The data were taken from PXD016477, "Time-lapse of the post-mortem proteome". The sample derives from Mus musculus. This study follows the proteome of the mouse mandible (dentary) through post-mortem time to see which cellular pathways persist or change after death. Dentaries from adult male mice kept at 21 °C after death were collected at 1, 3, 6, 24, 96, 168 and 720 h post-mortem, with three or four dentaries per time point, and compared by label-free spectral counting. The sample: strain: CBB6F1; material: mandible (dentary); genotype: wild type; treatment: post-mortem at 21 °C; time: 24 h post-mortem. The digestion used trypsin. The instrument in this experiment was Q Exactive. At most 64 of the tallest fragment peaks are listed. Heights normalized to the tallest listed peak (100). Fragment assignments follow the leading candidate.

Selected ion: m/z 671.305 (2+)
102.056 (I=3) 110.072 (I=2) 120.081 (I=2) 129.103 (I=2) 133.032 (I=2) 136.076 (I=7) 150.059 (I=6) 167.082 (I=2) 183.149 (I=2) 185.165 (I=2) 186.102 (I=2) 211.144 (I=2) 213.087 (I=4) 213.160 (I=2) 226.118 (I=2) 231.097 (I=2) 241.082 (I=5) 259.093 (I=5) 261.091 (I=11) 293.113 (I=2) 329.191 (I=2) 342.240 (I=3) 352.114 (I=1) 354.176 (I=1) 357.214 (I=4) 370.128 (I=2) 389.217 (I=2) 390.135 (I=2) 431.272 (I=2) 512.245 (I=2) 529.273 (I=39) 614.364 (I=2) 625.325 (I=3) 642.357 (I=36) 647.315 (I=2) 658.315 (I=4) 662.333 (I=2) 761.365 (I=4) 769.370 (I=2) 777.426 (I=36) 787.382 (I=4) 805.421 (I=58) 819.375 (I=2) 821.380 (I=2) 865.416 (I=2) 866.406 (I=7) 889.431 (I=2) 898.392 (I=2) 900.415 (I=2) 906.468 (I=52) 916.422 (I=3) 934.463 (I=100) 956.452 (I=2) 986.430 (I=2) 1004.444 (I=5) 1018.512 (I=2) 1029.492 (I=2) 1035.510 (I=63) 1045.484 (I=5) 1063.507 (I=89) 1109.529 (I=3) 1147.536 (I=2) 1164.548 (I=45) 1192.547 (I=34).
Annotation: y1 at 150.06, b5 at 529.27, b6 at 642.36, b7 at 805.42, b8 at 934.46, b9 at 1063.51, b10 at 1192.55, y2-H2O at 261.09, y3-H2O at 390.14, b5-NH3 at 512.25, b6-NH3 at 625.33, a6 at 614.36, a7 at 777.43, a8 at 906.47, a9 at 1035.51, a10 at 1164.55, int EE-CO at 231.10, int EE-H2O at 241.08, int EE at 259.09, int YE at 293.11, imm(E) at 102.06, imm(Y) at 136.08
Suggested sequence: SRLGDLYEEEM (99%)
Chemical formula: C56H88N14O22S
Bond coverage: 6 of 10
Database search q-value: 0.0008
Protein match: Vimentin (Vim, P20152)
Protein positions: 144-154
Organism: Mus musculus
Precursor neutral mass: 1340.595 Da
Specificity: one end was not made by the enzyme
Order taken from the database: S1-D5